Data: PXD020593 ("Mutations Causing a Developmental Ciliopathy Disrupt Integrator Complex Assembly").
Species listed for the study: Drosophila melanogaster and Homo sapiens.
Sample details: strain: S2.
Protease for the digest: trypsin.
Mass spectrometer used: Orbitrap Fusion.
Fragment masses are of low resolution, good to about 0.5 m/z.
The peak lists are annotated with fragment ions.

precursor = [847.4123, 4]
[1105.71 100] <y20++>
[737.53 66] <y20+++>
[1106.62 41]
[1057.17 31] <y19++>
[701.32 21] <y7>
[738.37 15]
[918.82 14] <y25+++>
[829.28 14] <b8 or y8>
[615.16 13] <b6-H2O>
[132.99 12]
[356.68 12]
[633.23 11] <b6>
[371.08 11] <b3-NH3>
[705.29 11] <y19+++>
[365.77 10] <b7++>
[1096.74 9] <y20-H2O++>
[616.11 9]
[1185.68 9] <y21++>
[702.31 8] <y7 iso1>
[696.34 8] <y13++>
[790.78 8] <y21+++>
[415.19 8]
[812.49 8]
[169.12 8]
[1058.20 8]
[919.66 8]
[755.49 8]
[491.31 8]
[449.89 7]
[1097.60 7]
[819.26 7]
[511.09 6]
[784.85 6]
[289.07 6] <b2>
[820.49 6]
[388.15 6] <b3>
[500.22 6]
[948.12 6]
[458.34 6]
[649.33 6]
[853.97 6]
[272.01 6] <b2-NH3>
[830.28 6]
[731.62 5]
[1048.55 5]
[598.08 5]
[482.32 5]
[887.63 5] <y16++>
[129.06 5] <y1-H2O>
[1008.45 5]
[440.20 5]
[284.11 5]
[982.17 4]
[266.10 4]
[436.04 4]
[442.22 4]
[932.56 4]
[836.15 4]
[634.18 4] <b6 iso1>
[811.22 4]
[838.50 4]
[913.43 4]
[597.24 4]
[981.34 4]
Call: QC(+57.02)VSASPVSTC(+57.02)PPELMNHPEAQHKPGTVVTK
Posterior probability: 0.98
Calculated mass: 3385.6217 Da
Share of listed intensity explained: 56%
Neutral mass: 3385.620 Da
Residues the ladder does not order: Q1-C2, S4-S6, V8-T10, P13-L15, M16-H18, P19-K24, P25-K31